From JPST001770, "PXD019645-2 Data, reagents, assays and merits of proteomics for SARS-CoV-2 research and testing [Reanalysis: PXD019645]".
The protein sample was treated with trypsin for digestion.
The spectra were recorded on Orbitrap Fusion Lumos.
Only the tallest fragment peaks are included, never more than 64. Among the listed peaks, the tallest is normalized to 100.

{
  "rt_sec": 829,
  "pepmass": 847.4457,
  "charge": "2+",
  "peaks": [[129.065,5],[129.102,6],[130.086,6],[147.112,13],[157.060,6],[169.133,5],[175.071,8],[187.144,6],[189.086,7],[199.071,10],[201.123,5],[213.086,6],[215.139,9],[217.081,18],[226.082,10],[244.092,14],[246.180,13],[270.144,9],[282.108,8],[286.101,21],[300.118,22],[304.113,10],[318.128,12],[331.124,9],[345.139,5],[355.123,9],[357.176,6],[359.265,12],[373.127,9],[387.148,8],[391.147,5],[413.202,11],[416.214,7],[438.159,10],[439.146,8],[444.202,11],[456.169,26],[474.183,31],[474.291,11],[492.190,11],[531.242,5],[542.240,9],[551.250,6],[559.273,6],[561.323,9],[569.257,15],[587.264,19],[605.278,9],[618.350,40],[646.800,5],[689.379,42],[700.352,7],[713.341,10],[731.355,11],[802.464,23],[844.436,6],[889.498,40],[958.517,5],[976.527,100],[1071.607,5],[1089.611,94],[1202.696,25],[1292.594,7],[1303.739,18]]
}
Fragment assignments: 147.112 [y1]; 246.180 [y2]; 359.265 [y3]; 474.291 [y4]; 561.323 [y5]; 618.350 [y6]; 689.379 [y7]; 802.464 [y8]; 889.498 [y9]; 976.527 [y10]; 1089.611 [y11]; 1202.696 [y12]; 1303.739 [y13]; 175.071 [b2]; 391.147 [b4]; 492.190 [b5]; 605.278 [b6]; 129.102 [y1-H2O]; 130.086 [y1-NH3]; 958.517 [y10-H2O]; 1071.607 [y11-H2O]; 157.060 [b2-H2O]; 244.092 [b3-H2O]; 474.183 [b5-H2O]; 587.264 [b6-H2O]; 700.352 [b7-H2O]; 129.065 [AG internal]; 187.144 [TI-CO internal]; 189.086 [SE-CO internal]; 199.071 [SE-H2O internal]; 201.123 [LS internal]; 215.139 [TI internal]; 217.081 [SE internal]; 286.101 [SSE-H2O internal]; 300.118 [SET-H2O internal]; 304.113 [SSE internal]; 318.128 [SET internal]; 331.124 [AGSD internal]
Potential peptides:
#1 SSSETILSSLAGSDIVK	high, 99%
Mods: none | Chemical formula: C71H124N18O29 | Monoisotopic mass: 1692.8782 Da | Precursor mass error: -0.8 ppm | Explained intensity: 75% | Measured neutral mass: 1692.877 Da